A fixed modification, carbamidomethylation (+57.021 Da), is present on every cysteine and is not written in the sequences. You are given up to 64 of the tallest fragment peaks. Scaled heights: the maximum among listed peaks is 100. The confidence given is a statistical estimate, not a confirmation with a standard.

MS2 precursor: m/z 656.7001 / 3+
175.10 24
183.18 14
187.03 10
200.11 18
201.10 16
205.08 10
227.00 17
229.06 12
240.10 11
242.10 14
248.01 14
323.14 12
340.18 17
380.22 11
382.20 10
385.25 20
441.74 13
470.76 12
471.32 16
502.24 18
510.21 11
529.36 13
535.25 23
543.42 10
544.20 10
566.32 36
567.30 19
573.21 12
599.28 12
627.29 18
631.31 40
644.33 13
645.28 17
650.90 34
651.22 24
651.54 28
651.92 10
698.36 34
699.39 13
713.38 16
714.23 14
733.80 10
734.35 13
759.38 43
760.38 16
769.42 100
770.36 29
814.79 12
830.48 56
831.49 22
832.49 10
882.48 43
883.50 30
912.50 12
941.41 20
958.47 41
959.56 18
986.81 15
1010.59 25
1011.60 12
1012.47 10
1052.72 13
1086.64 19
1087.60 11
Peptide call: RVELEAALQQAKEE[Methyl]LAR, 0.80
Observed mass: 1967.078 Da
Matched peaks:
175.10 24 y1
183.18 14 ?
187.03 10 ?
200.11 18 ?
201.10 16 ?
205.08 10 ?
227.00 17 ?
229.06 12 y2-NH3
240.10 11 ?
242.10 14 ?
248.01 14 ?
323.14 12 ?
340.18 17 ?
380.22 11 y6++
382.20 10 ?
385.25 20 b3 or b7++
441.74 13 b8++
470.76 12 ?
471.32 16 ?
502.24 18 y4
510.21 11 ?
529.36 13 ?
535.25 23 ?
543.42 10 ?
544.20 10 ?
566.32 36 ?
567.30 19 ?
573.21 12 ?
599.28 12 ?
627.29 18 b5
631.31 40 y5
644.33 13 ?
645.28 17 ?
650.90 34 precursor-H2O+++
651.22 24 ?
651.54 28 ?
651.92 10 ?
698.36 34 b6
699.39 13 b6 iso1
713.38 16 ?
714.23 14 ?
733.80 10 ?
734.35 13 b13++
759.38 43 y6
760.38 16 y6 iso1
769.42 100 b7
770.36 29 b7 iso1
814.79 12 ?
830.48 56 y7
831.49 22 y7 iso1
832.49 10 ?
882.48 43 b8
883.50 30 b8 iso1
912.50 12 ?
941.41 20 ?
958.47 41 y8
959.56 18 y8 iso1
986.81 15 ?
1010.59 25 b9
1011.60 12 b9 iso1
1012.47 10 ?
1052.72 13 ?
1086.64 19 y9
1087.60 11 y9 iso1

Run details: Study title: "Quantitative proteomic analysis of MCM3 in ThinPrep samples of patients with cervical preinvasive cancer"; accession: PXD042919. The sample comes from Homo sapiens. Experimental condition: material: cervical cytology cells (ThinPrep liquid-based sample); method: Orbitrap Fusion Lumos, DDA. Proteolytic enzyme: trypsin. Low-resolution MS/MS; allow 0.5 m/z on fragment masses.